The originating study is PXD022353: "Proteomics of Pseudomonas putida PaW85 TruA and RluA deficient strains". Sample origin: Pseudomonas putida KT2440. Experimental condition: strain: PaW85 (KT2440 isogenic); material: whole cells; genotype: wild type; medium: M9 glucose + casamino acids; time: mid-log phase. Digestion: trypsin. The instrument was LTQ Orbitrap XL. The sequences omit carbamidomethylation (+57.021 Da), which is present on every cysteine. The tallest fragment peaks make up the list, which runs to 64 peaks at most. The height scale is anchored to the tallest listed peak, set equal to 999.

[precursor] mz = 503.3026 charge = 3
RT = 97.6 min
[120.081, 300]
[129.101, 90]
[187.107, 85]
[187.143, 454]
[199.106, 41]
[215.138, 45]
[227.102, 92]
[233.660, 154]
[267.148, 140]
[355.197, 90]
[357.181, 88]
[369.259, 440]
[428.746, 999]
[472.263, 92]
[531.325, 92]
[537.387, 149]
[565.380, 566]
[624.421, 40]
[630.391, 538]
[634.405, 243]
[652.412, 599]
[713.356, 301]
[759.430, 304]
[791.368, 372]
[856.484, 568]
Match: VRIPVSPEVDRIK (confidence 0.99)
Modifications: none
Chemical formula: C67H118N20O19
Calculated monoisotopic mass: 1506.8882 Da
Precursor error: -1.5 ppm
Explained intensity: 78%
Protein's organism: Pseudomonas putida
Measured neutral mass: 1506.886 Da
Assignments: 531.325 [y4+], 630.391 [y5+], 759.430 [y6+], 856.484 [y7+], 428.746 [y7++], 472.263 [y8++], 369.259 [b3+], 233.660 [b4++], 565.380 [b5+], 652.412 [b6+], 129.101 [y1-H2O+], 120.081 [b2-NH3++], 634.405 [b6-H2O+], 537.387 [a5+], 624.421 [a6+], 187.107 [int VS], 199.106 [int PE-CO], 227.102 [int PE]